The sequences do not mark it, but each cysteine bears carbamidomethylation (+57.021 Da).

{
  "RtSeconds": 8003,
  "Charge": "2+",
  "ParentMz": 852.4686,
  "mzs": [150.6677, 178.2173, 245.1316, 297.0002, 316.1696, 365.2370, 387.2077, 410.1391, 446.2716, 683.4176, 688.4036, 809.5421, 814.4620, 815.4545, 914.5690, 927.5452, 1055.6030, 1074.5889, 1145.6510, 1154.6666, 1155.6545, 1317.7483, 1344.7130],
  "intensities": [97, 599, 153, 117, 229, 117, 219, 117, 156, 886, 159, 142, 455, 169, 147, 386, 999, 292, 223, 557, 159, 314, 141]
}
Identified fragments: {"b2": 245.1316, "b3": 316.1696, "b4": 387.2077, "y6": 683.4176, "y7": 814.4620, "y8": 927.5452, "y9": 1055.6030, "y10": 1154.6666, "y11": 1317.7483}
Proposed sequence: LMAAYVQLMPALVQR
Confidence: 99%
Competing matches: -
Molecular formula: C77H130N20O19S2; Precursor mass error: -2.1 ppm; Backbone bonds with an ion: 8 of 14; Species: Homo sapiens

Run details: Species of origin: Homo sapiens. Sample details: material: retinal pigment epithelium, organelle-enriched fraction; clinical group: no AMD (Minnesota Grading System stage 1). The enzyme used for digestion was trypsin. The instrument was Orbitrap Fusion Lumos.